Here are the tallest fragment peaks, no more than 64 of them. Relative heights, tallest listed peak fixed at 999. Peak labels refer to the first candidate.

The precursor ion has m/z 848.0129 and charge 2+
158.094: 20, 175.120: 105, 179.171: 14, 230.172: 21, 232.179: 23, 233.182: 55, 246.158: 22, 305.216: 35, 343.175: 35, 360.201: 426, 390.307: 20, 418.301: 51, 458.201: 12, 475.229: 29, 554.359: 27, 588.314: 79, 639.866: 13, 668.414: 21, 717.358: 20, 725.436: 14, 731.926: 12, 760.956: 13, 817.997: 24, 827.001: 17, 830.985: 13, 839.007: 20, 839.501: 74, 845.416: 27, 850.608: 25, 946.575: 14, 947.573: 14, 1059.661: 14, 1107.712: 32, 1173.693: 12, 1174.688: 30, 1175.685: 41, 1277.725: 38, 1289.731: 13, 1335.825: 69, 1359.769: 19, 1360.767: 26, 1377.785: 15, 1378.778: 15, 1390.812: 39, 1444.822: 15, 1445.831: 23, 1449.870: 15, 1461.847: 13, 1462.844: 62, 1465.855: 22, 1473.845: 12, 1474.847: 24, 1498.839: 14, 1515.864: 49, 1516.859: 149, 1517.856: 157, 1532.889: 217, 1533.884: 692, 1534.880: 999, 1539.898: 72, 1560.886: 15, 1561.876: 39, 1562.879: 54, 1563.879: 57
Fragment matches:
y1	175.120
y2	246.158
y3	360.201
y4	475.229
y5	588.314
y6	717.358
y7	845.416
y8	1277.725
b1	418.301
b2	850.608
b4	1107.712
b4^2	554.359
b6	1335.825
b6^2	668.414
b7	1449.870
b7^2	725.436
b8^2	760.956
y1-NH3	158.094
y3-NH3	343.175
y4-NH3	458.201
a1	390.307
prec-H2O^2	839.007
prec-NH3^2	839.501
intact tag	305.216
Candidates: {"(+304.21)-LK(+304.21)QEIDNAR": "99%"}
Calculated monoisotopic mass: 1693.9972 Da; Mass error: +8.3 ppm; Bond coverage: 8 of 8; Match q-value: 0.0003; Protein match: Homer protein homolog 1 (Homer1, Q9Z2Y3); Protein's organism: Mus musculus

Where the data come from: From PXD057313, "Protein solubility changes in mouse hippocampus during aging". The sample was obtained from Mus musculus. Conditions of this sample: run type: fraction series; material: hippocampus; fraction: 1. Digested with trypsin. MS2 spectra: HCD, acquired on Orbitrap Exploris 480.